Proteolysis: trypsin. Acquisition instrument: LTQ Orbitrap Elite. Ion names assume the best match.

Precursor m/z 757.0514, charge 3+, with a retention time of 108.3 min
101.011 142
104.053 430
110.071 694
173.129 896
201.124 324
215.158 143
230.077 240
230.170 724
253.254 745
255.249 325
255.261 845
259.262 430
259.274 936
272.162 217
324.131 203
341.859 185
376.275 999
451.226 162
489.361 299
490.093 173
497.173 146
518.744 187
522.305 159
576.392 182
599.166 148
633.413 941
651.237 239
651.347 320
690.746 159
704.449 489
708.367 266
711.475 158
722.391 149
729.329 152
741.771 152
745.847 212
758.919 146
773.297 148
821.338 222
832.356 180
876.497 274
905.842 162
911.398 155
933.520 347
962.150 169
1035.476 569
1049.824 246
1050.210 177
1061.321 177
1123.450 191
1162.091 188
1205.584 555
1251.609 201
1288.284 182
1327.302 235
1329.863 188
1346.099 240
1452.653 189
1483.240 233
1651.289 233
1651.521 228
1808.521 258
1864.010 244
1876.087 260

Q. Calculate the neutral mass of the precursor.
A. 2268.132 Da. Working: subtract the proton mass 1.00728 from the m/z, then multiply by 3.

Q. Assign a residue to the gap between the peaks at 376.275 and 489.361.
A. The separation is 113.086, consistent with leucine or isoleucine (L/I) at residue mass 113.084.

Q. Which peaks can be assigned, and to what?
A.
376.275 y1 +K[TMT6plex]
489.361 y2 +L
576.392 y3 +S
633.413 y4 +G
704.449 y5 +A
876.497 y7 +GD
933.520 y8 +G
201.124 b2 +SI
272.162 b3 +A
522.305 b5 +IH
651.347 b6 +E
708.367 b7 +G
1035.476 b10 +PDD
1205.584 b12 +LG
173.129 a2
230.077 int(GGD)
324.131 int(HEG)
104.053 imm(M)
110.071 imm(H)
230.170 intact tag

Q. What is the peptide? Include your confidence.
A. SIAIHEGPDDLGMGGDAGSLK[TMT6plex] (near certain, 99%)